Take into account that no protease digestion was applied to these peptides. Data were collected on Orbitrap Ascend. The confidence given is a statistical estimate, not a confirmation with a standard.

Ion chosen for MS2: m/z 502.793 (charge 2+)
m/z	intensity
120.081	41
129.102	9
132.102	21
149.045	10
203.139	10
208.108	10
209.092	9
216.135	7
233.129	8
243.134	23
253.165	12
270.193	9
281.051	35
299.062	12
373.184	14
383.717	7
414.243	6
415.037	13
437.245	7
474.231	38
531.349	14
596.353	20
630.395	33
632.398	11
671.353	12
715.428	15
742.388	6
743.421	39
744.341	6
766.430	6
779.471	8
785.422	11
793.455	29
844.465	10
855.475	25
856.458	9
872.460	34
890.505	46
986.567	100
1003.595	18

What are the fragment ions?
132.102,y1 +L
203.139,y2 +A
531.349,y5 +SKL
632.398,y6 +T
779.471,y7 +F
373.184,b3 +QPF
474.231,b4 +T
437.245,b8(2+)
208.108,b2-H2O
209.092,b2-NH3
671.353,b6-H2O
785.422,b7-NH3
855.475,b8-H2O
856.458,b8-NH3
120.081,immonium F

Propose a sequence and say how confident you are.
QPFTSKLAL
Conf.: 0.99

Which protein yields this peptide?
ER degradation-enhancing alpha-mannosidase-like protein 2 (EDEM2, Q9BV94), residues 561 to 569.

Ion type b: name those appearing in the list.
b3, b4 and b8.

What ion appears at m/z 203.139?
The annotation at m/z 203.139 is y2, which stands for the last 2 residues (AL), charge 1+.

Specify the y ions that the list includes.
y1, y2, y5, y6 and y7.